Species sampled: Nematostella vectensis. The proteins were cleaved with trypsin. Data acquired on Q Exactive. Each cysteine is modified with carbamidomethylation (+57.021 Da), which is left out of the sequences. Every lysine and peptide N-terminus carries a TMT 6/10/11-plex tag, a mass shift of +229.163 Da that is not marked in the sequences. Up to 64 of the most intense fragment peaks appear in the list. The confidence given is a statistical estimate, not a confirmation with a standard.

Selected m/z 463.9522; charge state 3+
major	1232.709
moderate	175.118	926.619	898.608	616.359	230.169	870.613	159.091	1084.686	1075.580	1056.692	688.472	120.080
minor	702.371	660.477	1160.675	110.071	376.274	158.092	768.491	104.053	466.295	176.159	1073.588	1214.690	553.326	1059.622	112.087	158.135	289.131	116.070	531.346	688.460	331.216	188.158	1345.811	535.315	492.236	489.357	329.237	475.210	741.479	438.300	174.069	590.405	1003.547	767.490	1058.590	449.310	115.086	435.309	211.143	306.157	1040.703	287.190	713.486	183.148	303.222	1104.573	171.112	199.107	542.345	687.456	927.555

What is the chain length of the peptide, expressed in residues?
7 residues long.

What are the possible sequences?
TKPIWMR (prob. 0.98)

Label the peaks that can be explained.
M immonium at 104.053 | R-NH3 immonium at 112.087 | y1-NH3 at 158.092 | W immonium at 159.091 | y1 at 175.118 | intact tag at 230.169 | y2-NH3 at 289.131 | a1 at 303.222 | y2 at 306.157 | b1 at 331.216 | y3-NH3 at 475.210 | y3 at 492.236 | a2 at 660.477 | b2 at 688.472 | y5 at 702.371 | b3-NH3 at 768.491 | a4 at 870.613 | b4 at 898.608 | a5 at 1056.692 | y6 at 1059.622 | b5 at 1084.686

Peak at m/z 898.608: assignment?
m/z 898.608 is due to b4, that is, the first 4 residues (TKPI), charge 1+.

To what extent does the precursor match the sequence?
The expected m/z is 463.9529, making the error -1.5 ppm.

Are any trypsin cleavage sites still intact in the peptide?
Zero.

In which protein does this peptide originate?
Histidine kinase/HSP90-like ATPase domain-containing protein (NEMVEDRAFT_v1g178640, A7RJ66), residues 287 to 293; it is shared, with other genes numbering 1.